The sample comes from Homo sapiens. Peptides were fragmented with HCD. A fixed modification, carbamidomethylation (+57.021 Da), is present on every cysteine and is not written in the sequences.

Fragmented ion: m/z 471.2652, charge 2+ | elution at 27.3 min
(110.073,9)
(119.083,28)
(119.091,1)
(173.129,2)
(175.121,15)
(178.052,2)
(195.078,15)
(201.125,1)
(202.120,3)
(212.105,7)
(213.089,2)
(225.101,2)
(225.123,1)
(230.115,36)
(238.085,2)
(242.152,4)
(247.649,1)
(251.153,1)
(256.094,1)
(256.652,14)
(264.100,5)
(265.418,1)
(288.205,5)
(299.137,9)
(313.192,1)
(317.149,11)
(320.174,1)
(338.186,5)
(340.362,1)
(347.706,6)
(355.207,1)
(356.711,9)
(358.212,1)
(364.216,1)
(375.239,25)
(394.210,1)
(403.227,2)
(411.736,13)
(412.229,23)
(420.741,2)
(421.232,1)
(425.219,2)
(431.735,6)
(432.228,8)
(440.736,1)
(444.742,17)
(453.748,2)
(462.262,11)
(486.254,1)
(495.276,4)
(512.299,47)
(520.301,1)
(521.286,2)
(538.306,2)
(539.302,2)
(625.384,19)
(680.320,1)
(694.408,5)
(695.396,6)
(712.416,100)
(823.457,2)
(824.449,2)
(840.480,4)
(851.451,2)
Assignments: 175.121 (y1+ +R), 288.205 (y2+ +L), 375.239 (y3+ +S), 512.299 (y4+ +H), 256.652 (y4++), 625.384 (y5+ +L), 313.192 (y5++), 712.416 (y6+ +S), 356.711 (y6++), 840.480 (y7+ +Q), 420.741 (y7++), 230.115 (b2+ +TQ), 317.149 (b3+ +S), 358.212 (y3-NH3+), 495.276 (y4-NH3+), 247.649 (y4-H2O++), 694.408 (y6-H2O+), 695.396 (y6-NH3+), 347.706 (y6-H2O++), 411.736 (y7-H2O++), 412.229 (y7-NH3++), 212.105 (b2-H2O+), 213.089 (b2-NH3+), 299.137 (b3-H2O+), 202.120 (a2+), 462.262 (prec-H2O++), 173.129 (internal SL-CO), 201.125 (internal SL), 225.101 (internal HS), 251.153 (internal LH), 320.174 (internal SLH-H2O), 338.186 (internal SLH), 425.219 (internal SLHS), 110.073 (immonium H)
Suggested sequence: TQSLHSLR, probability 0.99
PTMs: none; Monoisotopic mass: 940.5090 Da; Mass error: +7.2 ppm; Share of listed intensity explained: 78%; Backbone bonds with an ion: 7 of 7; Protein: DNA fragmentation factor subunit alpha (DFFA, O00273); Species: Homo sapiens; Neutral mass: 940.516 Da